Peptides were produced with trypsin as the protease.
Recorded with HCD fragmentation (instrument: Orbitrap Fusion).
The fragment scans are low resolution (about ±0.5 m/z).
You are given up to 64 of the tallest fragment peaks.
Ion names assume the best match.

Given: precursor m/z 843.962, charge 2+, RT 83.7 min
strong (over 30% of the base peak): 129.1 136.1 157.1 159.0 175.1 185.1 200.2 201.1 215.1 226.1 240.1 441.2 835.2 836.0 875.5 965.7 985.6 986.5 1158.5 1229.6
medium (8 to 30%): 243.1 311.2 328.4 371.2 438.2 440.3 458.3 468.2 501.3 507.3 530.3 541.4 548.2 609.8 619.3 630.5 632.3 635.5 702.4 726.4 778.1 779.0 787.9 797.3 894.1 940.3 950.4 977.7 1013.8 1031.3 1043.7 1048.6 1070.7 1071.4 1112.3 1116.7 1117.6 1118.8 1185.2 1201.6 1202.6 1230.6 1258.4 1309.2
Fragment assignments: y1 +R = 175.1 | y3 +PW = 458.3 | y5 +MI = 702.4 | b6 = 630.5 | b9 +LIE = 985.6 | b10 +M = 1116.7 | b11 +I = 1229.6 | y1-H2O = 157.1 | y3-H2O = 440.3 | b7-NH3 = 726.4 | a1 = 129.1 | p-H2O++ = 835.2 | W immonium = 159.0 | b11 isotope = 1230.6
Sequence: RLATMGLIEMIPWR (0.90)
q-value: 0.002
Order taken from the database: R1-G6, L7-E9, P12-W13